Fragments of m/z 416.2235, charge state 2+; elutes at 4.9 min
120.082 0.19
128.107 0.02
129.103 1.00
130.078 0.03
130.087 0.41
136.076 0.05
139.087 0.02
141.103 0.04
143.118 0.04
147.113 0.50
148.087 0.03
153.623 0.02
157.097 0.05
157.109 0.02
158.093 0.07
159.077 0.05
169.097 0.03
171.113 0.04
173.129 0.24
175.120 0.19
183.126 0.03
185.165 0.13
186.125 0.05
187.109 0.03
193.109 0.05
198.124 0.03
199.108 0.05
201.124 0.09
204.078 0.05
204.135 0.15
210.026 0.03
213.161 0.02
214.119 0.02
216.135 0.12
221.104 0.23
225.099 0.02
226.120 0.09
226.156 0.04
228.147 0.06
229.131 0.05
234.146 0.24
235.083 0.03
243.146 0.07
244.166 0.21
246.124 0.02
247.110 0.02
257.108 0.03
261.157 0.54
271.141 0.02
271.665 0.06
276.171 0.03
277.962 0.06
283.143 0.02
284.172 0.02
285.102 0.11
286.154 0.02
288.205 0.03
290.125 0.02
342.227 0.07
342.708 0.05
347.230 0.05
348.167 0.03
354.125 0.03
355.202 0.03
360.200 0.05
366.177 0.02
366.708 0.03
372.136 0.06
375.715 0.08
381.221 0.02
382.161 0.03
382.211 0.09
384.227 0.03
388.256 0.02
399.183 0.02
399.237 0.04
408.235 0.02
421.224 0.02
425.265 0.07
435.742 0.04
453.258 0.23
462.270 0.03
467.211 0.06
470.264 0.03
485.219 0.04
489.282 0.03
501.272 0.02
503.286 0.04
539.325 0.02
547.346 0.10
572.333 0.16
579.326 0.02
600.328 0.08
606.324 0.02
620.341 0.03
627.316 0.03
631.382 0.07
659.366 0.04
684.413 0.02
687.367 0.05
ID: M(ox)HSIISK
ID confidence: 99%
Could also be: n/a
Calculated mass: 830.4320 Da; Mass error: +0.5 ppm; Explained intensity: 39%; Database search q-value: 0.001
Annotated peaks:
129.10  y1-H2O
130.09  y1-NH3
147.11  y1
216.14  y2-H2O
221.10  b2-CH4SO
234.15  y2
257.11  a2
285.10  b2
342.71  y6++
347.23  y3
354.13  b3-H2O
372.14  b3
384.23  precursor-CH4SO++
421.22  b4-CH4SO
467.21  b4-H2O
485.22  b4
547.35  y5
684.41  y6

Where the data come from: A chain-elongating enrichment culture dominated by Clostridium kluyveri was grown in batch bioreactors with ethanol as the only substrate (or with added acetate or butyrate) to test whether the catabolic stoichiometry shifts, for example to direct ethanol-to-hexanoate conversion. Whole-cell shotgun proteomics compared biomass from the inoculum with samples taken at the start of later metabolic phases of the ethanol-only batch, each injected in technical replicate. Sample conditions: organism: Clostridium kluyveri-dominated enrichment culture; material: cell pellet; medium: mineral medium. Cleaved with trypsin. Precursors were fragmented using HCD; instrument: Q Exactive.